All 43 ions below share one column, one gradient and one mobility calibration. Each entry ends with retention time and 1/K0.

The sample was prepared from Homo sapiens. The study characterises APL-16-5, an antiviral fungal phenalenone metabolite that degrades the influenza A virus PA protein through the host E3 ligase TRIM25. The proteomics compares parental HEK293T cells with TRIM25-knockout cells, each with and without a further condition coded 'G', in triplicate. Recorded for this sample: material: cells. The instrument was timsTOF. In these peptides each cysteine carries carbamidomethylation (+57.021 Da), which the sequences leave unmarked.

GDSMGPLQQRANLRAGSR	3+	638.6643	35.6	0.931
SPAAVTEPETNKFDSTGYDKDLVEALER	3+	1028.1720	57.5	1.109
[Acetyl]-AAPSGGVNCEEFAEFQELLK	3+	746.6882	85.7	1.018
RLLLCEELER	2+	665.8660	39.2	0.986
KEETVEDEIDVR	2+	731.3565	24.3	1.006
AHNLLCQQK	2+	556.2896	8.8	0.905
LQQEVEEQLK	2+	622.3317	20.7	0.936
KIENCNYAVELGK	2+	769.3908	25.7	1.061
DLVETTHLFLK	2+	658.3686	57.7	1.004
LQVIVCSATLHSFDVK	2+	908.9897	55.8	1.179
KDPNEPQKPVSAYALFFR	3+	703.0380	53.5	0.920
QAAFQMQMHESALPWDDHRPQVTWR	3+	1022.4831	53.7	1.099
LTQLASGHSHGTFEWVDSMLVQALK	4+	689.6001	79.7	0.970
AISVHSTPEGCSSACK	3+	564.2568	9.5	0.805
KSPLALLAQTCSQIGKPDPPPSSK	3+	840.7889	49.4	0.998
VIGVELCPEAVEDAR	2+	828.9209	53.7	1.087
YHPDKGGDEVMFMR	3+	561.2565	27.3	0.870
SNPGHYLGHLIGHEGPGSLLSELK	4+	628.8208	56.1	0.915
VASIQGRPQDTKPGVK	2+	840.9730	8.2	1.120
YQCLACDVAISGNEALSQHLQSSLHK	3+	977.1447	54.3	1.087
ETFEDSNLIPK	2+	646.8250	43.9	0.967
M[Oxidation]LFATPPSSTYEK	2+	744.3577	37.7	1.019
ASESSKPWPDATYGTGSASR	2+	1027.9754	24.0	1.166
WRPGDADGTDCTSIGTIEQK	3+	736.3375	33.6	0.882
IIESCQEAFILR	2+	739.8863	51.3	1.023
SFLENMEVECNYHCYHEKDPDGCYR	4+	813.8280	39.3	0.985
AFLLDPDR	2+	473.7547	44.8	0.857
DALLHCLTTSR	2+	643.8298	35.0	0.978
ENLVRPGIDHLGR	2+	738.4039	24.9	1.014
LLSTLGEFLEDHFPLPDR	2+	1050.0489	84.9	1.306
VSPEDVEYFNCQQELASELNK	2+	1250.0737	60.5	1.304
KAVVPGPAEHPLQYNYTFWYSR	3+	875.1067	55.7	1.004
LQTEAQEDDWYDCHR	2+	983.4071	26.6	1.126
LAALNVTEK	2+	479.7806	25.9	0.829
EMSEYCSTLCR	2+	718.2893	24.5	0.991
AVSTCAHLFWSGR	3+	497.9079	39.6	0.825
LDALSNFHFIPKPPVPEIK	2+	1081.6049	68.5	1.277
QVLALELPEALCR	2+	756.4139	72.5	1.032
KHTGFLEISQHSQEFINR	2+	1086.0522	33.4	1.267
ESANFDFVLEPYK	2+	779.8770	67.2	1.039
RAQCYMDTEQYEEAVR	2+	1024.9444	30.2	1.161
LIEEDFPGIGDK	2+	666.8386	44.3	0.962
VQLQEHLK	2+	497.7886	12.6	0.865